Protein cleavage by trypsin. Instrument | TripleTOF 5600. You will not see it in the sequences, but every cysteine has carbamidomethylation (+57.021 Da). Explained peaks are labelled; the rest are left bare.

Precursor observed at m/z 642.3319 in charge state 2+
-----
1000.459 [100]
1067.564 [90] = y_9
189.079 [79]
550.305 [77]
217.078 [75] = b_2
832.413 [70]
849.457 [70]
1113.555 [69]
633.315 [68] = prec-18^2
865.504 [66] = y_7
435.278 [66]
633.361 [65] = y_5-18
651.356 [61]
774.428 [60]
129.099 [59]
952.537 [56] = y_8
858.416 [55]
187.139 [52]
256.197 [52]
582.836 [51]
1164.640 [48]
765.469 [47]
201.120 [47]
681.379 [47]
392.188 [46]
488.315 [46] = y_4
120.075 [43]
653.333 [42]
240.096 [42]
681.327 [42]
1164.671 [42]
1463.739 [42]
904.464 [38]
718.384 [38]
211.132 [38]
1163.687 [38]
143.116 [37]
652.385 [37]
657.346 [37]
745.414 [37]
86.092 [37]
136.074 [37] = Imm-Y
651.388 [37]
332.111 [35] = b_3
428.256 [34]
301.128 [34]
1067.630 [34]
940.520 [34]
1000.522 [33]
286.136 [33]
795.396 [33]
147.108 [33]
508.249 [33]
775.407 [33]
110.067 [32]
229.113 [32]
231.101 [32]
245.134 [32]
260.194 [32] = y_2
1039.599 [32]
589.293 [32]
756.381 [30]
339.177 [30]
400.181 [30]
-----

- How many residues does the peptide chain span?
  11 residues.

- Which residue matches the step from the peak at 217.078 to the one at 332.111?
  The difference is 115.033, which corresponds to aspartate (D), residue mass 115.027.

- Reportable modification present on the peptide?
  No.

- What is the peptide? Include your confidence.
  SEDSTIYDLLK (confident)

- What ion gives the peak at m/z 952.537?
  The peak at m/z 952.537 comes from y_8, that is, the last 8 residues (STIYDLLK), charge 1+.

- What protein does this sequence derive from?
  Rho guanine nucleotide exchange factor 10 (ARHGEF10, O15013), residues 1301 to 1311.

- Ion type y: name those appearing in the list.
  y2, y4, y7, y8 and y9.